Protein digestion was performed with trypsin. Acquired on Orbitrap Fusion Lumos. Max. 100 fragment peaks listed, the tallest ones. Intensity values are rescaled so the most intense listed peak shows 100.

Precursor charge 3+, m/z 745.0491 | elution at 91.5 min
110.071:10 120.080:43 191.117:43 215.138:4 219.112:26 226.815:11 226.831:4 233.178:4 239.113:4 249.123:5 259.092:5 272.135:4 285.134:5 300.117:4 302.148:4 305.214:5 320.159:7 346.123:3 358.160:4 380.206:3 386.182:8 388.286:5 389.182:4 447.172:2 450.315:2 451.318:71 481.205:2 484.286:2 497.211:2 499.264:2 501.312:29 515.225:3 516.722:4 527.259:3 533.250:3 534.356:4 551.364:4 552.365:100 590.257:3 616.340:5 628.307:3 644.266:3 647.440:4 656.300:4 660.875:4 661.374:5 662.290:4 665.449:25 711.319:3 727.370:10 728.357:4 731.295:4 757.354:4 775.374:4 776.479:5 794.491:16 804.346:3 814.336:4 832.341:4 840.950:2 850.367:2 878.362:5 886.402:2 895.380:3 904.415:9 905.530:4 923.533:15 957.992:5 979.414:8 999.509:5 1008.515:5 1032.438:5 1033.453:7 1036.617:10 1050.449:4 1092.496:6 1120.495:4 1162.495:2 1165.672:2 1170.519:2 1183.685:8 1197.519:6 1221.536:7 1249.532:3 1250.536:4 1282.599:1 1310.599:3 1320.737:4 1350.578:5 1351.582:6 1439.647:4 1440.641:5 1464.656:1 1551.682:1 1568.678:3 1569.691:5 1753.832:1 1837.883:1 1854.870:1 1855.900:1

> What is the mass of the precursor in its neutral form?
Evaluating 3 × (m/z − 1.00728) gives 2232.125 Da.

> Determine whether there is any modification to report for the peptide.
Reportable modification: yes; a TMTpro tag on K16.

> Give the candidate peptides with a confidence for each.
  AFTSEEFTHFLEELTK(+304.21) [near certain]

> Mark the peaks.
552.365 y2, 451.318 y1, 120.080 imm F, 191.117 a2, 219.112 b2, 665.449 y3, 794.491 y4, 923.533 y5, 1036.617 y6, 110.071 imm H, 1183.685 y7, 386.182 internal FTH, 320.159 b3, 1197.519 b10, 661.374 y8(2+)+i, 305.214 whole tag, 776.479 y4-18, 999.509 y14-17(2+), 1569.691 b13+i, 259.092 internal EE, 1032.438 b9-18, 1440.641 b12+i, 249.123 internal FT, 285.134 internal HF, 389.182 b4-18, 905.530 y5-18, 239.113 internal TH, 215.138 internal LT, 516.722 b9-18(2+), 660.875 y8(2+), 302.148 b3-18, 534.356 y2-18, 647.440 y3-18, 1050.449 b9, 1320.737 y8, 1439.647 b12, 533.250 internal FTHF, 1310.599 b11, 1568.678 b13, 590.257 b10-18(2+), 527.259 internal HFLE, 515.225 internal EFTH, 346.123 internal SEE, 895.380 b8-18, 711.319 b12-18(2+), 499.264 internal THFL, 1165.672 y7-18, 447.172 internal TSEE, 1282.599 a11

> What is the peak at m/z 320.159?
m/z 320.159 is due to b3, that is, the first 3 residues (AFT), charge 1+.